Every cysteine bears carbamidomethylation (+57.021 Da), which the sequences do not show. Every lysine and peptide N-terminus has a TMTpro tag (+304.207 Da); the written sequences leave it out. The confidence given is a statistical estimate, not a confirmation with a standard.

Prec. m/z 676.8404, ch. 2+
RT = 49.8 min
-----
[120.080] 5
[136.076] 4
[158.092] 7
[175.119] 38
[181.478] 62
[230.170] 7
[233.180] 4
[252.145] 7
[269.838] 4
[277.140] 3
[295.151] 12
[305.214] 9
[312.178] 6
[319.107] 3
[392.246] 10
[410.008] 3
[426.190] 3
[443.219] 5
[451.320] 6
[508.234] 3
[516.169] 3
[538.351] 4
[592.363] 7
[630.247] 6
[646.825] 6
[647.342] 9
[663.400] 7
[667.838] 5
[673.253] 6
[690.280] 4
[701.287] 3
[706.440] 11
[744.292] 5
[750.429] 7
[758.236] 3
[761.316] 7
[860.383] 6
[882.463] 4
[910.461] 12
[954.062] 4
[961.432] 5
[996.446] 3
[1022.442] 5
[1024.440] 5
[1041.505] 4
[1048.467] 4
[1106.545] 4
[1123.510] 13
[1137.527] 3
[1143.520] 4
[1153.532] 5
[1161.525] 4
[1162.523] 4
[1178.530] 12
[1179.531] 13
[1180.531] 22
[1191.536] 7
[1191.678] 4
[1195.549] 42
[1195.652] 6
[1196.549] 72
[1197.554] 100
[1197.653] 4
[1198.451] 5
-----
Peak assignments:
y1 175.119
y2-NH3 295.151
b6 910.461
b1 392.246
intact tag 305.214
b4 663.400
b3 592.363
b5 750.429
y1-NH3 158.092
y6 761.316
y5-NH3 673.253
y7 860.383
y2 312.178
precursor-H2O(2+) 667.838
y6-NH3 744.292
y8 961.432
y3 443.219
b7 1041.505
y5 690.280
a6 882.463
y3-NH3 426.190
int. ASC 319.107
int. SCMH 516.169
Putative IDs:
1. STVASCMHR, 99%
Modifications: only the fixed ones | Formula: C48[13C]7H94N16[15N]2O17S2 | Calculated mass: 1351.6661 Da | Share of listed intensity explained: 26% | Bonds covered: 8 of 8 | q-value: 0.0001 | Observed mass: 1351.666 Da | Order taken from the database: none

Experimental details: The study's record names Homo sapiens and Mus musculus. Sample details: run type: fraction series; material: hippocampus; tmt channels: wild type and Crbn knockout mice (4 each); fraction: 7. The peptides come from proteins digested with trypsin. Fragmentation by HCD; spectra measured on Orbitrap Eclipse.